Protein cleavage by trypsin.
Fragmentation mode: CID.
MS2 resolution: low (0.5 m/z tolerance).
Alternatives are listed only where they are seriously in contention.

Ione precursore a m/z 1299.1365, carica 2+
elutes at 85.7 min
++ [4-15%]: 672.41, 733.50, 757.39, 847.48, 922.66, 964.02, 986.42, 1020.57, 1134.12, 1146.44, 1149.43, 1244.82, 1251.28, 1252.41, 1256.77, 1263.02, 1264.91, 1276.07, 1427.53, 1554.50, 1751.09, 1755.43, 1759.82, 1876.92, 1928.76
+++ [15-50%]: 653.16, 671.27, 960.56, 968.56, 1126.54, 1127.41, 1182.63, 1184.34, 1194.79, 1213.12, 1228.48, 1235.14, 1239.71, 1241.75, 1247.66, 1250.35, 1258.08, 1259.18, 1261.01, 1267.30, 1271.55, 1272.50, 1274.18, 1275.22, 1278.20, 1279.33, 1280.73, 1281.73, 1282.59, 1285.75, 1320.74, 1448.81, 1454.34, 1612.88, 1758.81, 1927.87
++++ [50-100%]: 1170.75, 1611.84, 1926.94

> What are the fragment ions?
733.50 = y7; 847.48 = y8; 960.56 = y9; 1170.75 = y11; 1285.75 = y12; 1448.81 = y13; 1611.84 = y14; 1758.81 = y15; 1926.94 = y17; 964.02 = y17++; 1020.57 = y18++; 1126.54 = y20++; 1184.34 = y21++; 671.27 = b6; 986.42 = b9; 1149.43 = b10; 1427.53 = b12; 968.56 = b9-H2O; 672.41 = b6 13C; 1612.88 = y14 13C; 1759.82 = y15 13C; 1927.87 = y17 13C

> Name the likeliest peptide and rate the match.
TEDPDLPAFYYDPLINPITSTSK
Est. probability: 99%